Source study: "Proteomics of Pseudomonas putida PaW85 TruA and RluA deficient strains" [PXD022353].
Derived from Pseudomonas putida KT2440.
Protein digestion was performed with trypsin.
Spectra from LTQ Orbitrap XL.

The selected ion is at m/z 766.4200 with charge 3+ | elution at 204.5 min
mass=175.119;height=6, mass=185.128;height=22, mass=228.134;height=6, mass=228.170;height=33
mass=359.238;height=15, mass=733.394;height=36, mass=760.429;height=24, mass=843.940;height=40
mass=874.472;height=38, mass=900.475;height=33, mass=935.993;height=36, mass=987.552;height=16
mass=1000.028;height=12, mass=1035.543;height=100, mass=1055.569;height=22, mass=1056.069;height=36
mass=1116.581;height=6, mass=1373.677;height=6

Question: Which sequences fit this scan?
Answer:
1. VKAQALAEIEQELNSAKDALR, 0.99

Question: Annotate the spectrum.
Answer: 175.12 (y1), 359.24 (y3), 760.43 (y7), 874.47 (y8), 987.55 (y9), 1116.58 (y10), 1373.68 (y12), 843.94 (y15(2+)), 900.48 (y16(2+)), 935.99 (y17(2+)), 1000.03 (y18(2+)), 1035.54 (y19(2+)), 733.39 (y20(3+)), 228.17 (b2), 185.13 (internal-AL), 228.13 (internal-LN)